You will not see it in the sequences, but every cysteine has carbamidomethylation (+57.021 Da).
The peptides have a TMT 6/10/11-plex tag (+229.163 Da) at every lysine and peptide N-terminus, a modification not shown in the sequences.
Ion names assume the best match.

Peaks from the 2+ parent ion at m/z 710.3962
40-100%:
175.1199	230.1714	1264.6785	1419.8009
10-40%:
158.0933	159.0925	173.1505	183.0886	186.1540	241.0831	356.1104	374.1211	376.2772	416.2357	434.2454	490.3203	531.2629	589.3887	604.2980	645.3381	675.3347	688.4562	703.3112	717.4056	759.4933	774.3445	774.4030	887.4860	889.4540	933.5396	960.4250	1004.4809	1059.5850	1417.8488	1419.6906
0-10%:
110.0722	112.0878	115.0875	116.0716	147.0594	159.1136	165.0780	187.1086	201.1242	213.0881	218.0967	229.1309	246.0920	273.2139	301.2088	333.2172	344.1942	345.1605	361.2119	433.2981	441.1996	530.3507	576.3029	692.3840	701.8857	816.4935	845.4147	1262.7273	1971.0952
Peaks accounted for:
112.0878 → immonium R-NH3
158.0933 → y1-NH3
175.1199 → y1
229.1309 → y2-NH3
230.1714 → whole tag
333.2172 → a1
361.2119 → b1
576.3029 → a3
604.2980 → b3
675.3347 → b4
701.8857 → prec-NH3(2+)
774.4030 → b5
816.4935 → y8
887.4860 → b6
1059.5850 → y10
Possible identities:
1) MNEAVIVSTAR	99%
Elemental formula: C57[13C]4H107N16[15N]O19S
Bond coverage: 6 of 10
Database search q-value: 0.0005
Precursor neutral mass: 1418.778 Da

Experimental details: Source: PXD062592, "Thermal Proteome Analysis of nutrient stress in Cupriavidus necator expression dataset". Species: Cupriavidus necator H16. The proteins were cleaved with trypsin. Instrument | Q Exactive. Where isotope peaks gave a fragment's charge, it was converted to its singly charged m/z.